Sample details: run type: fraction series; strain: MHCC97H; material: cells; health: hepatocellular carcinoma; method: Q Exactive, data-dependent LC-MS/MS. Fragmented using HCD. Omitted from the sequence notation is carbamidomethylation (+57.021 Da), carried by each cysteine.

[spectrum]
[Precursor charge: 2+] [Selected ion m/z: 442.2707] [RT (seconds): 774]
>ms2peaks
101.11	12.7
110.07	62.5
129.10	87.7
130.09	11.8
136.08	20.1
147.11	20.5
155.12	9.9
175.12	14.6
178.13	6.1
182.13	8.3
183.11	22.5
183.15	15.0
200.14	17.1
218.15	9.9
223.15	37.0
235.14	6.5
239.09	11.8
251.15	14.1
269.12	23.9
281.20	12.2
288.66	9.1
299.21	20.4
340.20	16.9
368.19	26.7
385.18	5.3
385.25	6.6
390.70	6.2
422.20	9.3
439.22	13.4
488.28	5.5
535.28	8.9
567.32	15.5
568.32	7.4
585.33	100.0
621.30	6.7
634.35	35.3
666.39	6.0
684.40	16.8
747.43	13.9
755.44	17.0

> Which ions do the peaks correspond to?
101.11 a(1) | 129.10 y(1)-H2O | 130.09 y(1)-NH3 | 147.11 y(1) | 182.13 b(2)-H2O | 183.11 b(2)-NH3 | 200.14 b(2) | 218.15 y(2) | 269.12 int PGN | 281.20 b(3)-H2O | 299.21 b(3) | 368.19 int VPGN | 488.28 y(5) | 567.32 b(6) | 585.33 y(6) | 666.39 b(7) | 684.40 y(7) | 755.44 y(8)

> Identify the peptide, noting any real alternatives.
KAVPGNVAK - 99%

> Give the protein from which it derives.
E3 SUMO-protein ligase RanBP2 (RANBP2, P49792), residues 542 to 550.